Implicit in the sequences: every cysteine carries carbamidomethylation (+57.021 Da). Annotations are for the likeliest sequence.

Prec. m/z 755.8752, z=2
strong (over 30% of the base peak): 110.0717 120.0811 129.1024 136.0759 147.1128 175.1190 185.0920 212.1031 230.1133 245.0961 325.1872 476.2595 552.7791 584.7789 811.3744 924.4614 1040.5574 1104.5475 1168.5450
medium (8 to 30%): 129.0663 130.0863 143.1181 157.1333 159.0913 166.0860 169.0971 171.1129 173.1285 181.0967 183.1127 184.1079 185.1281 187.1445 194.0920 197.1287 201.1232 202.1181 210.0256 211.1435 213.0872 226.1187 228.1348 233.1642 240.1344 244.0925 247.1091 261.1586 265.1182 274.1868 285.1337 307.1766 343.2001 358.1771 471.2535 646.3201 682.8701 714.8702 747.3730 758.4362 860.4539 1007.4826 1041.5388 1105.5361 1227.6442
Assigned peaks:
mz,ion
175.1190,y1 +R
476.2595,y4 +PGF
811.3744,y7 +TM[+15.9949]S
924.4614,y8 +L
1168.5450,y10 +PM[+15.9949]
584.7789,y10++
230.1133,b2 +QT
343.2001,b3 +L
747.3730,y7-CH4SO
1104.5475,y10-CH4SO
552.7791,y10-CH4SO++
212.1031,b2-H2O
213.0872,b2-NH3
325.1872,b3-H2O
202.1181,a2
358.1771,int LPM[+15.9949]
120.0811,immonium F
Candidates:
  QTLPM[+15.9949]LTM[+15.9949]SPGFR (confidence 0.99)
Modified residues: oxidation on M5 and oxidation on M8
Precursor mass error: +2.6 ppm
Explained intensity: 42%
Bonds covered: 6 of 12
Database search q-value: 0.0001
Protein's organism: Phaeocystis antarctica
Neutral mass: 1509.736 Da

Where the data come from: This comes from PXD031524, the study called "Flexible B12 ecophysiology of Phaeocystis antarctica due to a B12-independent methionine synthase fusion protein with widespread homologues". Taxonomy: Phaeocystis antarctica. Peptides were produced with trypsin as the protease. The mass spectrometer used for acquisition was Q Exactive.